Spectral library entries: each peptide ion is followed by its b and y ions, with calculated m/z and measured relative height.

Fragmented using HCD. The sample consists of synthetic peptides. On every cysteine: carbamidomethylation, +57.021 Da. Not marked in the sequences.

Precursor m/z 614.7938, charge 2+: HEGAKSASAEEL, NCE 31
BEGIN PEAKS
132.102: 15 "y1",
261.145: 12 "y2",
267.109: 44 "b2",
324.130: 3 "b3",
395.167: 15 "b4",
420.204: 6 "b9^2",
484.725: 57 "b10^2",
523.262: 11 "b5",
549.247: 100 "b11^2",
610.294: 5 "b6",
681.331: 11 "b7",
768.363: 9 "b8",
839.401: 15 "b9",
962.479: 25 "y10",
968.443: 35 "b10",
1091.521: 17 "y11",
1097.486: 9 "b11"
END PEAKS

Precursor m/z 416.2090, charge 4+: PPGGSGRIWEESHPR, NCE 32
BEGIN PEAKS
175.119: 10 "y1",
195.113: 1 "b2",
205.119: 4 "y3^2",
248.635: 6 "y4^2",
272.172: 37 "y2",
305.159: 1 "b7^2",
361.701: 1 "b8^2",
409.231: 6 "y3",
454.741: 2 "b9^2",
470.901: 3 "y12^3",
489.908: 7 "y13^3",
496.263: 13 "y4",
519.262: 5 "b10^2",
522.259: 24 "y14^3",
583.783: 5 "b11^2",
605.310: 1 "y9^2",
625.305: 9 "y5",
627.299: 6 "b12^2",
633.821: 5 "y10^2",
677.337: 6 "y11^2",
705.847: 21 "y12^2",
734.358: 100 "y13^2",
754.348: 5 "y6",
940.427: 4 "y7",
1053.511: 2 "y8"
END PEAKS

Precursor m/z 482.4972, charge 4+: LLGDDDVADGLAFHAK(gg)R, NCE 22
BEGIN PEAKS
227.175: 5 "b2",
313.180: 1 "y4^2",
376.868: 2 "y9^3",
386.714: 4 "y5^2",
399.224: 2 "b4",
400.548: 7 "y10^3",
422.233: 14 "y6^2",
433.570: 2 "y11^3",
478.775: 5 "y7^2",
488.294: 3 "y3",
507.286: 38 "y8^2",
514.251: 4 "b5",
564.799: 87 "y9^2",
567.604: 1 "y15^3",
600.318: 100 "y10^2",
605.299: 3 "y16^3",
625.353: 4 "y4",
629.278: 48 "b6",
649.852: 5 "y11^2",
707.365: 2 "y12^2",
728.346: 20 "b7",
764.879: 3 "y13^2",
772.421: 3 "y5",
799.383: 1 "b8",
843.458: 2 "y6",
971.432: 1 "b10"
END PEAKS

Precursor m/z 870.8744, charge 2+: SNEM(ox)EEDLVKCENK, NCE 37
BEGIN PEAKS
147.113: 18 "y1",
202.082: 76 "b2",
261.156: 47 "y2",
331.125: 56 "b3",
390.198: 6 "y3",
478.160: 8 "b4",
550.229: 100 "y4",
678.324: 84 "y5",
777.392: 31 "y6",
890.476: 26 "y7",
1005.503: 26 "y8",
1134.546: 18 "y9",
1263.589: 18 "y10"
END PEAKS

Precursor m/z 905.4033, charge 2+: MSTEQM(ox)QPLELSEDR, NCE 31
BEGIN PEAKS
175.119: 11 "y1",
219.080: 3 "b2",
290.146: 8 "y2",
320.127: 2 "b3",
419.188: 5 "y3",
449.170: 3 "b4",
506.221: 20 "y4",
577.229: 4 "b5",
619.305: 22 "y5",
724.264: 3 "b6",
748.347: 15 "y6",
852.323: 4 "b7",
861.431: 6 "y7",
958.484: 100 "y8",
1086.543: 20 "y9",
1233.578: 13 "y10",
1361.637: 5 "y11",
1490.679: 2 "y12"
END PEAKS

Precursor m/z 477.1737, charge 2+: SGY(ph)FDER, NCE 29
BEGIN PEAKS
145.061: 29 "b2",
175.119: 17 "y1",
304.162: 100 "y2",
388.090: 46 "b3",
405.147: 4 "y5^2",
419.188: 33 "y3",
433.658: 42 "y6^2",
535.159: 3 "b4",
566.257: 90 "y4",
650.186: 10 "b5",
809.287: 72 "y5",
866.308: 43 "y6"
END PEAKS

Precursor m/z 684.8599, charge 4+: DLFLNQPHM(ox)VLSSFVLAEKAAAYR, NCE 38
BEGIN PEAKS
175.119: 49 "y1",
229.118: 98 "b2",
270.149: 4 "y7^3",
338.182: 11 "y2",
340.198: 15 "y6^2",
376.187: 30 "b3",
404.719: 8 "y7^2",
409.219: 13 "y3",
440.238: 19 "y8^2",
480.257: 44 "y4",
489.271: 5 "b4",
496.780: 24 "y9^2",
542.307: 3 "y15^3",
546.314: 8 "y10^2",
551.294: 97 "y5",
619.848: 6 "y11^2",
637.005: 9 "y17^3",
663.364: 7 "y12^2",
669.356: 13 "y18^3",
679.389: 63 "y6",
706.880: 8 "y13^2",
729.382: 4 "b19^3",
763.422: 8 "y14^2",
787.751: 3 "y21^3",
808.431: 65 "y7",
812.956: 4 "y15^2",
879.468: 100 "y8",
886.474: 7 "y16^2",
955.004: 3 "y17^2",
992.552: 67 "y9",
1003.530: 8 "y18^2",
1091.621: 20 "y10",
1093.569: 4 "b19^2",
1238.689: 6 "y11",
1325.721: 4 "y12",
1412.753: 5 "y13"
END PEAKS

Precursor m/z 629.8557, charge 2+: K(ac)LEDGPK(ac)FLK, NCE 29
BEGIN PEAKS
147.113: 16 "y1",
260.197: 21 "y2",
284.197: 53 "b2",
407.265: 23 "y3",
413.239: 20 "b3",
426.727: 3 "b7^2",
528.266: 10 "b4",
577.371: 2 "y4",
585.288: 3 "b5",
674.424: 15 "y5",
682.341: 2 "b6",
731.445: 40 "y6",
846.472: 40 "y7",
852.446: 8 "b7",
975.515: 100 "y8",
999.515: 8 "b8",
1088.599: 29 "y9",
1112.599: 4 "b9"
END PEAKS